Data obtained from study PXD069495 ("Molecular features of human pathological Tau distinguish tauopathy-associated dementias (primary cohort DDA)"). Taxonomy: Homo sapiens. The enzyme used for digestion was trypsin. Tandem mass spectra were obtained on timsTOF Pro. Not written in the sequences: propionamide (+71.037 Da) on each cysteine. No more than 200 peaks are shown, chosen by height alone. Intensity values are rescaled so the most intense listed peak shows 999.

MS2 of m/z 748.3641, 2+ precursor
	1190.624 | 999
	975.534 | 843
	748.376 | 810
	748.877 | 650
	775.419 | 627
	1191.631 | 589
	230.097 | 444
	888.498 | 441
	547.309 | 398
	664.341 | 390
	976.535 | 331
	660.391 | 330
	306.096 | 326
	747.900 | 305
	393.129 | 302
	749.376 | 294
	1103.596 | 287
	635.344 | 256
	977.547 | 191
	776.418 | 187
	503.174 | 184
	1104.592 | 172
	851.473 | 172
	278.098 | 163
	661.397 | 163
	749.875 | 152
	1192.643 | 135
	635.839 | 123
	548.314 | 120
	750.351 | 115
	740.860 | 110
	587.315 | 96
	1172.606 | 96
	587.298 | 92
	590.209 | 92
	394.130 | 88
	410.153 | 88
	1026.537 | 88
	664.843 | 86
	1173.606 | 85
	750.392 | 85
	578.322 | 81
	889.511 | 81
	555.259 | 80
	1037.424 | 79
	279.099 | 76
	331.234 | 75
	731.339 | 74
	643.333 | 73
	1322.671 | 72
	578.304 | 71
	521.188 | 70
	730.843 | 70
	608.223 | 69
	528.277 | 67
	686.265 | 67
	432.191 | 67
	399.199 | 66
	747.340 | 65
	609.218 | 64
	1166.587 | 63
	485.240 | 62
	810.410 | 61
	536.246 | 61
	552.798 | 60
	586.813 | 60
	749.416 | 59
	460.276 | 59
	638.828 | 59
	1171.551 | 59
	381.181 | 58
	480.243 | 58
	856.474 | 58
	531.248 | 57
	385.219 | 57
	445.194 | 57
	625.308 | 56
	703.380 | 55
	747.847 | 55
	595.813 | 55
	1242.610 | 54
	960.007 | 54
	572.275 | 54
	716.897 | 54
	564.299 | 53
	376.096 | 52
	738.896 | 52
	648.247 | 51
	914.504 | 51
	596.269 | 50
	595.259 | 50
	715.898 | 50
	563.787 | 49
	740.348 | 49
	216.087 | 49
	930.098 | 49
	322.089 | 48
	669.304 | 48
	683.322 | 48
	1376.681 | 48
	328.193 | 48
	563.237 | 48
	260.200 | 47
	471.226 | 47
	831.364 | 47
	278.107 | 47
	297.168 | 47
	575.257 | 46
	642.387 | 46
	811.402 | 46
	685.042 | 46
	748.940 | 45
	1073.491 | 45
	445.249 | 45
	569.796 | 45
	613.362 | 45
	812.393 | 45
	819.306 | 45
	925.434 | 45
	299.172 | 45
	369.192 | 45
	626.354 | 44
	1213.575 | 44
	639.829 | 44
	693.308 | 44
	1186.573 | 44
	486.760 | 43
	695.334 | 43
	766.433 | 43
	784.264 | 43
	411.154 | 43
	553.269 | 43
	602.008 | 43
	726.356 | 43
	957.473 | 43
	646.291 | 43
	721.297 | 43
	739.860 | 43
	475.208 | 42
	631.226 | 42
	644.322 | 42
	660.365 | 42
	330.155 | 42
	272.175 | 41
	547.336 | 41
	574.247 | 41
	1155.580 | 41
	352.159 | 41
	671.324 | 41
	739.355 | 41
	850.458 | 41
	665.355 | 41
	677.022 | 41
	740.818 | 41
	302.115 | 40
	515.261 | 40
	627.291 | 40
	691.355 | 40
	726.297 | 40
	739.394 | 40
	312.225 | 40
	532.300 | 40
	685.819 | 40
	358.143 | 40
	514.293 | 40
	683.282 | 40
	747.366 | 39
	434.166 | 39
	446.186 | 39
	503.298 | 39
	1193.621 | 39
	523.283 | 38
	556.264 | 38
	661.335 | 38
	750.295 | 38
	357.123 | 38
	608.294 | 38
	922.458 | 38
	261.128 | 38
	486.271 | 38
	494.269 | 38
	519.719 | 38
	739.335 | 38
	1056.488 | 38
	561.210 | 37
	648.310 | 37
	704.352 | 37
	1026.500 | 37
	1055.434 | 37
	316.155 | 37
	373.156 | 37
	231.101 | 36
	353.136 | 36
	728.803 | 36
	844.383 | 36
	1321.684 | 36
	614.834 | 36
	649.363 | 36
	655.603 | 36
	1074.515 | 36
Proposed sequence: CMSQSLDLSELAK (0.99)
Modified residues: only the fixed ones
Molecular formula: C61H106N16O23S2
Monoisotopic mass: 1494.7058 Da
Mass error: +5.2 ppm
Share of listed intensity explained: 42%
Observed mass: 1494.714 Da
Residues the ladder does not order: L11-K13
Assignments: 331.234: y3, 460.276: y4, 547.309: y5, 660.391: y6, 775.419: y7, 888.498: y8, 975.534: y9, 1103.596: y10, 1190.624: y11, 595.813: y11++, 1321.684: y12, 661.335: y12++, 306.096: b2, 393.129: b3, 521.188: b4, 608.223: b5, 721.297: b6, 642.387: y6-H2O, 1172.606: y11-H2O, 586.813: y11-H2O++, 587.298: y11-NH3++, 503.174: b4-H2O, 590.209: b5-H2O, 819.306: b7-NH3, 278.098: a2, 693.308: a6, 739.355: precursor-H2O++, 445.194: int(DLSE), 394.130: b3 M+1, 548.314: y5 M+1, 661.397: y6 M+1, 739.860: precursor-H2O++ M+1, 776.418: y7 M+1, 976.535: y9 M+1, 977.547: y9 M+2, 1104.592: y10 M+1, 1173.606: y11-H2O M+1, 1191.631: y11 M+1, 1192.643: y11 M+2